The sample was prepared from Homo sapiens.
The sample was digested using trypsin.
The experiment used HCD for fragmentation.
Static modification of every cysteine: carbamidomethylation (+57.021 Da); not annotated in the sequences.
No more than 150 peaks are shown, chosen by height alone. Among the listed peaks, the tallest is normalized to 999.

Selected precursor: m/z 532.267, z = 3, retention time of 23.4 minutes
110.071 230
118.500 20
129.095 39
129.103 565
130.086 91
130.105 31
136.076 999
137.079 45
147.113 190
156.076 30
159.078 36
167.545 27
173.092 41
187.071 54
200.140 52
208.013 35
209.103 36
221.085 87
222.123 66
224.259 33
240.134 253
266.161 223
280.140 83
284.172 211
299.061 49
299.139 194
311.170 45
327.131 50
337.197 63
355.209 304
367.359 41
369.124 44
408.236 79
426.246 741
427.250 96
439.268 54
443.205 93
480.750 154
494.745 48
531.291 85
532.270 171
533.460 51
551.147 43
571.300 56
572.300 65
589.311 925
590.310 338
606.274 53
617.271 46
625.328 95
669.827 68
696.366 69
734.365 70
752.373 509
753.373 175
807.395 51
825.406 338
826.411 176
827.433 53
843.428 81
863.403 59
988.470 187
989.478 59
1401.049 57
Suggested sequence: EKAKADAEYYAAHK
ID confidence: 0.90
Close rivals: nothing close
Modified residues: none | Share of listed intensity explained: 83% | Bond coverage: 6 of 13 | Source protein: Erlin-1 (ERLIN1, O75477) | Location: 256-269 | Observed mass: 1593.779 Da | Order not shown by the fragments: E1-E8
Matched peaks: 110.07 imm H, 129.10 y1-H2O, 130.09 y1-NH3, 130.11 y1-H2O+i, 136.08 imm Y, 137.08 imm Y+i, 147.11 y1, 159.08 internal AD-CO, 187.07 internal AD, 200.14 internal KA, 209.10 internal AH, 240.13 b2-H2O, 266.16 y2-H2O, 280.14 internal AAH, 284.17 y2, 311.17 b3-H2O, 337.20 y3-H2O, 355.21 y3, 408.24 y4-H2O, 426.25 y4, 427.25 y4+i, 439.27 b4-H2O, 443.21 internal YAAH, 494.75 b9-H2O²⁺, 532.27 precursor³⁺, 589.31 y5, 590.31 y5+i, 625.33 b6-H2O, 696.37 b7-H2O, 752.37 y6, 753.37 y6+i, 825.41 b8-H2O, 826.41 b8-H2O+i, 843.43 b8, 863.40 y7-H2O, 988.47 b9-H2O, 989.48 b9-H2O+i